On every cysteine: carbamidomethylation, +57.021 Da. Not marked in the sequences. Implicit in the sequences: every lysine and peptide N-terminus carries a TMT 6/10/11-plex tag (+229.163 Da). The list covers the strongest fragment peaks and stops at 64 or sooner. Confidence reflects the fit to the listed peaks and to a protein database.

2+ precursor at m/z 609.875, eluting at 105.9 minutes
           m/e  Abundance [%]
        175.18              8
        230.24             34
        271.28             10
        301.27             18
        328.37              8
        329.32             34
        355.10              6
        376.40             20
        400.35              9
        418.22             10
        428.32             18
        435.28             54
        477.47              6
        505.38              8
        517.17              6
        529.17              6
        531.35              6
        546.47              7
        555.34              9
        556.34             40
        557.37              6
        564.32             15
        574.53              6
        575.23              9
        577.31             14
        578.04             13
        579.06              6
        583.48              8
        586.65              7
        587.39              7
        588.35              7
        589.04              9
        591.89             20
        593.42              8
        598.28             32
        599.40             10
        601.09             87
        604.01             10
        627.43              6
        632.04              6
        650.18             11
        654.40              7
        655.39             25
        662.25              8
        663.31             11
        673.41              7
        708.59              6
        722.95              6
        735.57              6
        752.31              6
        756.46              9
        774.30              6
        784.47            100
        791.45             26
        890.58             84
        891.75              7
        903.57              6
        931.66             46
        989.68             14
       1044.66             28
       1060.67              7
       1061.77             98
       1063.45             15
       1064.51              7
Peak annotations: 175.18 (y1 +R), 435.28 (y3 +FL), 564.32 (y4 +E), 663.31 (y5 +V), 791.45 (y6 +Q), 890.58 (y7 +V), 329.32 (b1 +V), 428.32 (b2 +V), 556.34 (b3 +Q), 655.39 (b4 +V), 784.47 (b5 +E), 931.66 (b6 +F), 1044.66 (b7 +L), 271.28 (y2-NH3), 418.22 (y3-NH3), 301.27 (a1), 400.35 (a2), 627.43 (a4), 756.46 (a5), 903.57 (a6), 601.09 (p-H2O²⁺), 557.37 (b3 iso1), 891.75 (y7 iso1)
Candidates:
  VVQVEFLR, confident, 99%
Chemical formula: C54[13C]4H96N13[15N]O14
Theoretical neutral mass: 1217.7335 Da
Cleavages seen: 7 of 7
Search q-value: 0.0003
Organism: Paratrimastix pyriformis
Observed mass: 1217.735 Da

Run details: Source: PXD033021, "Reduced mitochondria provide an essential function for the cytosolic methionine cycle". The sample was obtained from Paratrimastix pyriformis. The peptides come from proteins digested with trypsin. MS2 spectra: CID, acquired on Orbitrap Fusion. Fragment masses are of low resolution, good to about 0.5 m/z.